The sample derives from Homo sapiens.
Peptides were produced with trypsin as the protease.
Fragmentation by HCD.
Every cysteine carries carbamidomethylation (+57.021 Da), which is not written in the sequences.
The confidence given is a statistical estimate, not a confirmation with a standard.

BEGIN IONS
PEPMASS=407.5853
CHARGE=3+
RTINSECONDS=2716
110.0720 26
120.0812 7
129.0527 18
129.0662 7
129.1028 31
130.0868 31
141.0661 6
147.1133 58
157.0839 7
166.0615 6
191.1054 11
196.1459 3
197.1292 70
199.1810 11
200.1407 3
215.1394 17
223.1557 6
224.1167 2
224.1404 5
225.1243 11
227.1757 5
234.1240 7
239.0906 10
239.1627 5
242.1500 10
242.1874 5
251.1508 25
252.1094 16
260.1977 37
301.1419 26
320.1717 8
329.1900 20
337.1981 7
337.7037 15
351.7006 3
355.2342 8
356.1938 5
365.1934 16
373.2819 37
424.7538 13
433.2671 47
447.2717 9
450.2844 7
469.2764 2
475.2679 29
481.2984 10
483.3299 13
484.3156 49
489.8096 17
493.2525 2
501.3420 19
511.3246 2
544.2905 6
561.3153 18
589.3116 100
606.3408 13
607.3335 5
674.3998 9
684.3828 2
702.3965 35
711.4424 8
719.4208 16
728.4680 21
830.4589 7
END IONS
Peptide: ELLHNIQLLK
P(correct): 99%
Mods: none | Calculated monoisotopic mass: 1219.7289 Da | Precursor mass error: +4.3 ppm | Share of listed intensity explained: 69% | Cleavages seen: 7 of 9 | Protein's organism: Homo sapiens | Measured neutral mass: 1219.734 Da | Residues whose order the peaks leave open: E1-L2, N5-I6
Peak assignments: {"110.07": "imm. H", "129.10": "y1-H2O+", "130.09": "y1-NH3+", "147.11": "y1+", "199.18": "int LL-CO", "215.14": "a2+", "223.16": "int LH-CO", "224.12": "int HN-CO", "225.12": "b2-H2O+", "227.18": "int LL", "242.15": "int IQ", "242.19": "y2-H2O+", "251.15": "int LH", "252.11": "int HN", "260.20": "y2+", "351.70": "b6-H2O++", "355.23": "int IQL", "356.19": "int NIQ", "365.19": "int LHN", "373.28": "y3+", "424.75": "y7-NH3++", "433.27": "y7++", "469.28": "int NIQL", "475.27": "b4-H2O+", "481.30": "y8-NH3++", "483.33": "y4-H2O+", "484.32": "y4-NH3+", "489.81": "y8++", "493.25": "int HNIQ", "501.34": "y4+", "589.31": "b5-H2O+", "702.40": "b6-H2O+", "711.44": "y6-NH3+", "728.47": "y6+", "830.46": "b7-H2O+"}